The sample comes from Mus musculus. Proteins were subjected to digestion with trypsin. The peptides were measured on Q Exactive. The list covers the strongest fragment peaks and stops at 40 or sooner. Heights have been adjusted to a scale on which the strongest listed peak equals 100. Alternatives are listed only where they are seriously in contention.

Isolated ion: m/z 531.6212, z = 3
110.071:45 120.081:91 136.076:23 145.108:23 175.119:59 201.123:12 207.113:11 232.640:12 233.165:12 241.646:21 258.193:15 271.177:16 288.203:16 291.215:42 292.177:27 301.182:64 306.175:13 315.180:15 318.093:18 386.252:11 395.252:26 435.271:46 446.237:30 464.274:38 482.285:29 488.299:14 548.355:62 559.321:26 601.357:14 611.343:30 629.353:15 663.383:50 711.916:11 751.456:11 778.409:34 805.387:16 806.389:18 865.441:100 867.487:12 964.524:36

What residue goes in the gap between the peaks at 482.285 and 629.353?
Peak-to-peak difference 147.068; matches phenylalanine (F), residue mass 147.068.

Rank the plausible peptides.
[iTRAQ4plex]-LHSFVSDDIFLR (near certain)

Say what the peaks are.
175.12 (y(1)+), 288.20 (y(2)+), 435.27 (y(3)+), 548.36 (y(4)+), 663.38 (y(5)+), 778.41 (y(6)+), 865.44 (y(7)+), 258.19 (b(1)+), 395.25 (b(2)+), 482.29 (b(3)+), 241.65 (b(3)++), 629.35 (b(4)+), 315.18 (b(4)++), 271.18 (y(2)-NH3+), 464.27 (b(3)-H2O+), 232.64 (b(3)-H2O++), 611.34 (b(4)-H2O+), 306.18 (b(4)-H2O++), 601.36 (a(4)+), 318.09 (internal SDD), 110.07 (imm H), 120.08 (imm F), 145.11 (tag ion)

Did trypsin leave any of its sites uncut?
No.